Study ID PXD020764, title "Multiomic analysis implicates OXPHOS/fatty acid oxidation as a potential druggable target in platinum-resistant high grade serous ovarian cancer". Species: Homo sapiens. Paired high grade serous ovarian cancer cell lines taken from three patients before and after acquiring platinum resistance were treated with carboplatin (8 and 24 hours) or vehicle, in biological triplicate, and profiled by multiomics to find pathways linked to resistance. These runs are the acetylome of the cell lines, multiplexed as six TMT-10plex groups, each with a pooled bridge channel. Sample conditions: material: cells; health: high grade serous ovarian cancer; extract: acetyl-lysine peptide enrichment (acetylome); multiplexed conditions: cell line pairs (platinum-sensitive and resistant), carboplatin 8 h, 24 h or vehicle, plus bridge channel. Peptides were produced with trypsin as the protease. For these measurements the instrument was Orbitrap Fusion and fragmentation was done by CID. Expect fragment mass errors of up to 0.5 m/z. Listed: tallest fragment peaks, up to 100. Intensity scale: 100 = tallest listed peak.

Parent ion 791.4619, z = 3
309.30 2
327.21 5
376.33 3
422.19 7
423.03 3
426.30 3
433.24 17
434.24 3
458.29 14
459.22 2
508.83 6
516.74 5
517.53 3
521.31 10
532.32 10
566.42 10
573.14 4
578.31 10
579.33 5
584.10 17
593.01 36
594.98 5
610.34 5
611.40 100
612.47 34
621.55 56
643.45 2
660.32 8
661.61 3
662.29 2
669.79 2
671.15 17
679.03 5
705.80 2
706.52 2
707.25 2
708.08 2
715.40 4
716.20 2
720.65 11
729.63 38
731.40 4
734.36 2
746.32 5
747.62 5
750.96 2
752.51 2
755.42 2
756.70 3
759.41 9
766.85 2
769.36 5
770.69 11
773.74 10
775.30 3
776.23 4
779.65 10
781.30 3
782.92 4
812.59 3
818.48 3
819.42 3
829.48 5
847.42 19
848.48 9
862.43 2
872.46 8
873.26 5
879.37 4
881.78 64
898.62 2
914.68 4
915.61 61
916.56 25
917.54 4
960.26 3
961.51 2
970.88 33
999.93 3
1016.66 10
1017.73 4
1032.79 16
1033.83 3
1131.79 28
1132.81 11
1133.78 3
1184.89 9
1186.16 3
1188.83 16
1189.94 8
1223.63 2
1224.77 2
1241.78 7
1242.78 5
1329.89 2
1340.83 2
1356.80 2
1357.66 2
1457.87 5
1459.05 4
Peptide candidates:
  (tmt)-GAGPVPPGK(ac)VGPATPSAQVGK(tmt) - confident, 99%
Elemental formula: C101[13C]8H180N26[15N]2O30
Calculated monoisotopic mass: 2371.3629 Da
Matched intensity: 74%
Bonds covered: 13 of 20
From protein: Treacle protein (TCOF1, Q13428)
Protein positions: 520-540
Organism: Homo sapiens
Identified fragments: 376.33 -> y1, 433.24 -> y2, 434.24 -> y2 13C, 458.29 -> y7++, 532.32 -> y3, 566.42 -> b10++, 584.10 -> y10-H2O++, 593.01 -> y10++, 594.98 -> b11++, 611.40 -> b5, 612.47 -> b5 13C, 621.55 -> y11++, 660.32 -> y4, 671.15 -> y12++, 679.03 -> b13++, 720.65 -> b14-H2O++, 729.63 -> b14++, 731.40 -> y5, 818.48 -> y6, 862.43 -> b8, 872.46 -> y16-H2O++, 881.78 -> y16++, 915.61 -> y7, 916.56 -> y7 13C, 970.88 -> b19++, 1016.66 -> y8, 1017.73 -> y8 13C, 1032.79 -> b9, 1033.83 -> b9 13C, 1131.79 -> b10, 1132.81 -> b10 13C, 1184.89 -> y10, 1188.83 -> b11, 1189.94 -> b11 13C, 1241.78 -> y11, 1242.78 -> y11 13C, 1340.83 -> y12, 1356.80 -> b13, 1357.66 -> b13 13C, 1457.87 -> b14, 1459.05 -> b14 13C